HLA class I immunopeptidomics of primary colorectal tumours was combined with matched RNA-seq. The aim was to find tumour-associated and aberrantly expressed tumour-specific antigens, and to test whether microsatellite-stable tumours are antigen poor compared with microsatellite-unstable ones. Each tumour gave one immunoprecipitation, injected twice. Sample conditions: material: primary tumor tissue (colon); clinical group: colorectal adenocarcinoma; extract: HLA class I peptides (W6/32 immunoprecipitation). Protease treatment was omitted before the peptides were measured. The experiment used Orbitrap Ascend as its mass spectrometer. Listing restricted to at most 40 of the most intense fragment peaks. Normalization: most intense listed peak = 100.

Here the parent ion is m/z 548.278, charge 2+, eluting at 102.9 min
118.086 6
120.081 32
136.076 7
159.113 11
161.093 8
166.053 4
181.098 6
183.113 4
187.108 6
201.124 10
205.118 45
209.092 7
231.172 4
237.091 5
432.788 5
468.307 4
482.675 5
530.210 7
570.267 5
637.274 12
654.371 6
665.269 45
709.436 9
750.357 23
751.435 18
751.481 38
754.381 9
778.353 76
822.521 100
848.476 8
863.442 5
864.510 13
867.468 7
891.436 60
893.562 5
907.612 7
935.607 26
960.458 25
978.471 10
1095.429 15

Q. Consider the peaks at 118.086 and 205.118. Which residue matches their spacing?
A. The observed gap, 87.032, agrees with the residue mass of serine (S), 87.032.

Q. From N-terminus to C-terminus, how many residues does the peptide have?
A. Residue count: 10.

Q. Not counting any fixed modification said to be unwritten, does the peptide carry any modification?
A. Yes, record cyclisation to pyroglutamate on the N-terminus.

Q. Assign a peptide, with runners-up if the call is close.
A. {"[-17.0265]-QPFGDHIISV": "99%"}

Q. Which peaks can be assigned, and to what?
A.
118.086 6 y1
120.081 32 F immonium
136.076 7 ?
159.113 11 ?
161.093 8 ?
166.053 4 ?
181.098 6 a2
183.113 4 IS-H2O internal
187.108 6 y2-H2O
201.124 10 IS internal
205.118 45 y2
209.092 7 b2
231.172 4 ?
237.091 5 ?
432.788 5 ?
468.307 4 ?
482.675 5 ?
530.210 7 ?
570.267 5 ?
637.274 12 a6
654.371 6 ?
665.269 45 b6
709.436 9 ?
750.357 23 a7
751.435 18 ?
751.481 38 ?
754.381 9 ?
778.353 76 b7
822.521 100 ?
848.476 8 ?
863.442 5 a8
864.510 13 ?
867.468 7 ?
891.436 60 b8
893.562 5 ?
907.612 7 ?
935.607 26 ?
960.458 25 b9-H2O
978.471 10 b9
1095.429 15 ?